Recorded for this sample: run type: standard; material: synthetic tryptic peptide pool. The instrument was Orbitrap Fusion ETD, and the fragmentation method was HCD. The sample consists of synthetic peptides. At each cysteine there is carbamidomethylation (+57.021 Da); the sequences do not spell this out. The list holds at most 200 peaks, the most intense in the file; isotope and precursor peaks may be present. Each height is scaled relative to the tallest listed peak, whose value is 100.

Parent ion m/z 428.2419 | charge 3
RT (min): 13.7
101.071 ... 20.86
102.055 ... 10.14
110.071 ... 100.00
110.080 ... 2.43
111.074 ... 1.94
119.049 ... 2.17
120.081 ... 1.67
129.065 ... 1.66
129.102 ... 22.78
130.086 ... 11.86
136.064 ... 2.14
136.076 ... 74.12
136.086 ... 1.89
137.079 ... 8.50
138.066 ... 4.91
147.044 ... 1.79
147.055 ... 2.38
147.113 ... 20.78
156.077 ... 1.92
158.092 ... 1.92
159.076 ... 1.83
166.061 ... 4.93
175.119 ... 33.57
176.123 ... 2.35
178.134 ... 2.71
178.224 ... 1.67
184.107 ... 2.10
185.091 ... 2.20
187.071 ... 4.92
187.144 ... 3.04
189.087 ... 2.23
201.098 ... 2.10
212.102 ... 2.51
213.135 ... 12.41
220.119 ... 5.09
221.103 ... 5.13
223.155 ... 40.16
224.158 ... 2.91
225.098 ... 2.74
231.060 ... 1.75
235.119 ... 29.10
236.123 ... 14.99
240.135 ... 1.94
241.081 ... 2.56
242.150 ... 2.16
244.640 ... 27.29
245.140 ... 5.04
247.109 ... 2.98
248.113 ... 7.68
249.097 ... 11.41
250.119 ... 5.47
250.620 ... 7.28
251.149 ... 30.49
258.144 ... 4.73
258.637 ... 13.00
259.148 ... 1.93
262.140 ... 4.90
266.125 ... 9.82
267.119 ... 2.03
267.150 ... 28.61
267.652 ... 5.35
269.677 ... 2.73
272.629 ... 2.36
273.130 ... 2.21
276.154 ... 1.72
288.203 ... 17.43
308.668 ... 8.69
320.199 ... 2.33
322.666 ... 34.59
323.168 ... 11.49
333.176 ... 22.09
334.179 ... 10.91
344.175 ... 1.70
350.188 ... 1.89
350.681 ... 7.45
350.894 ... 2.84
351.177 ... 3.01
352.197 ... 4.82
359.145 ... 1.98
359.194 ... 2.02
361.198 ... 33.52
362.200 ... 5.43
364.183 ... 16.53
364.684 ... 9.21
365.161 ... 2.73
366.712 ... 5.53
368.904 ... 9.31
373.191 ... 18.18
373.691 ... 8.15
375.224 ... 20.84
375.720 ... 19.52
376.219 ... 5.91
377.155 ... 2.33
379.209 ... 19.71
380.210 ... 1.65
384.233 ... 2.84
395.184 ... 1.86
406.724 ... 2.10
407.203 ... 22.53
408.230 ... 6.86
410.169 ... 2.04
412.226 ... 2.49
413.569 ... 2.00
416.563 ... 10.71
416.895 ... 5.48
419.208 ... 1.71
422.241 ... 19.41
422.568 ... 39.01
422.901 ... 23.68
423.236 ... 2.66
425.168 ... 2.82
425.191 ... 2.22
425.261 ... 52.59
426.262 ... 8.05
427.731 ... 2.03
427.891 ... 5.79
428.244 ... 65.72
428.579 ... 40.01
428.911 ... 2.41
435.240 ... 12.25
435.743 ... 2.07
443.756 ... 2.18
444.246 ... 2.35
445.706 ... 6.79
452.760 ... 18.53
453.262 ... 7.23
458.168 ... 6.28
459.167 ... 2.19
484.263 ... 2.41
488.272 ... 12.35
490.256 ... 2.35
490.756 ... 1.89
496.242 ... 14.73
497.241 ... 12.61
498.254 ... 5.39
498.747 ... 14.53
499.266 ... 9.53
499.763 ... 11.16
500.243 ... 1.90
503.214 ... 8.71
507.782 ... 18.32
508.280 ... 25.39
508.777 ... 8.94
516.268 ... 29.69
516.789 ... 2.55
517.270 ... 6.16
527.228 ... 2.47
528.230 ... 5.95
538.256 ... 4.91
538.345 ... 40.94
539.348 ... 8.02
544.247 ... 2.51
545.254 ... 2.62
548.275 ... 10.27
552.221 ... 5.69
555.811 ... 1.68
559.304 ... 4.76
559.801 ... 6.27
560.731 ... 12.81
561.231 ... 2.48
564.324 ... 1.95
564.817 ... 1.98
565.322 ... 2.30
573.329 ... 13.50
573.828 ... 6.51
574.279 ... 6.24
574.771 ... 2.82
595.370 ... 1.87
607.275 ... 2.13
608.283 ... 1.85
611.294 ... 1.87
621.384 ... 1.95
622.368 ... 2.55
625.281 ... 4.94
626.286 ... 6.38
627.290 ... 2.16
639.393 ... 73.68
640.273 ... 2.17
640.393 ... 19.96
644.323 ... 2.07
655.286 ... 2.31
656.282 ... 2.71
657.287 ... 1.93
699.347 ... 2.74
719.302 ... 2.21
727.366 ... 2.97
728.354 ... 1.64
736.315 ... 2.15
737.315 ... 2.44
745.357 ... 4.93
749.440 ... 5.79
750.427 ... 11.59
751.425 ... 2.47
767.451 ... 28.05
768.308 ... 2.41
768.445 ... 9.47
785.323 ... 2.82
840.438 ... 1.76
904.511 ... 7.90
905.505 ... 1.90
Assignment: HIQHQTIHIR
Assignment confidence: almost certain
Could also be: nothing close
Monoisotopic mass: 1281.7054 Da; Error: -1.2 ppm; Cleavages seen: 9 of 9; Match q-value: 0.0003; Precursor neutral mass: 1281.704 Da
Ions assigned: 101.07 Q immonium, 110.07 H immonium, 111.07 H immonium+i, 158.09 y1-17, 175.12 y1, 176.12 y1+i, 213.14 y3(2+), 223.16 a2, 224.16 a2+i, 242.15 internal-IQ, 251.15 b2, 258.64 b4(2+), 266.13 internal-QH, 269.68 y4(2+), 288.20 y2, 320.20 y5(2+), 322.67 b5(2+), 323.17 b5(2+)+i, 352.20 internal-TIH, 361.20 b3-18, 362.20 b3-18+i, 364.18 b6-18(2+), 364.68 b6-18(2+)+i, 373.19 b6(2+), 373.69 b6(2+)+i, 375.22 y6-18(2+), 375.72 y6-17(2+), 376.22 y6-17(2+)+i, 379.21 b3, 380.21 b3+i, 384.23 y6(2+), 422.24 parent-18(3+), 422.57 parent-17(3+), 422.90 parent-17(3+)+i, 423.24 parent-17(3+)+2i, 425.26 y3, 426.26 y3+i, 428.24 parent(3+), 428.58 parent(3+)+i, 428.91 parent(3+)+2i, 443.76 y7-18(2+), 444.25 y7-17(2+), 452.76 y7(2+), 453.26 y7(2+)+i, 488.27 a4, 507.78 y8-18(2+), 508.28 y8-17(2+), 508.78 y8-17(2+)+i, 516.27 b4, 516.79 y8(2+), 517.27 b4+i, 538.35 y4, 539.35 y4+i, 564.32 y9-18(2+), 564.82 y9-17(2+), 565.32 y9-17(2+)+i, 573.33 y9(2+), 573.83 y9(2+)+i, 621.38 y5-18, 622.37 y5-17, 639.39 y5, 640.39 y5+i, 644.32 b5, 727.37 b6-18, 728.35 b6-17, 749.44 y6-18, 750.43 y6-17, 751.43 y6-17+i, 767.45 y6, 768.45 y6+i, 904.51 y7, 905.51 y7+i